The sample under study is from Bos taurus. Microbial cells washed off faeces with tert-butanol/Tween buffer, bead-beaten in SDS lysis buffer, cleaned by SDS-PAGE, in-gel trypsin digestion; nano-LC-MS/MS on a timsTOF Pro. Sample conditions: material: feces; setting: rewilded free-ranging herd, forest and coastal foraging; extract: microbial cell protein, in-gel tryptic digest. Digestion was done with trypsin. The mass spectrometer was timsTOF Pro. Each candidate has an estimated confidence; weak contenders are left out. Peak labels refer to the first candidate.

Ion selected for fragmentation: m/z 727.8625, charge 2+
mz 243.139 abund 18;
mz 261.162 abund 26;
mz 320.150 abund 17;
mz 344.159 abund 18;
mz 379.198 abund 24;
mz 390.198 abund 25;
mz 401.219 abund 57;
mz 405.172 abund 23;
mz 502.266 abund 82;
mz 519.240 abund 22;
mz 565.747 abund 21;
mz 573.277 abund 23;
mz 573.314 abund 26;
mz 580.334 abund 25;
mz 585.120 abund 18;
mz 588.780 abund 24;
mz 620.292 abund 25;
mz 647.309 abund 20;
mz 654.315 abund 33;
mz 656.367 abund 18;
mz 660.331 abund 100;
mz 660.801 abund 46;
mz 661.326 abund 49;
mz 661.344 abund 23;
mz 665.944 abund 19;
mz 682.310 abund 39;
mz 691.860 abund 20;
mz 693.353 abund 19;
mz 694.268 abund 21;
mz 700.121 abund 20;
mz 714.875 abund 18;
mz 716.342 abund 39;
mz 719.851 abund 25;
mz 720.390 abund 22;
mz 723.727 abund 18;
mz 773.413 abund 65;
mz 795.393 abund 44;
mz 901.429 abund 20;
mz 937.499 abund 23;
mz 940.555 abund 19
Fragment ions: 401.219: y3, 502.266: y4, 660.331: y6, 773.413: y7, 654.315: y11++, 261.162: b2, 390.198: b3, 519.240: b4, 682.310: b5, 795.393: b6, 588.780: y10-H2O++
Top candidate: FLEEYLSATPQ(deam)R, probability 95%
Elemental formula: C66H99N15O22 | Calculated mass: 1453.7089 Da | Mass error: +1.1 ppm | Order taken from the database: S7-A8, P10-R12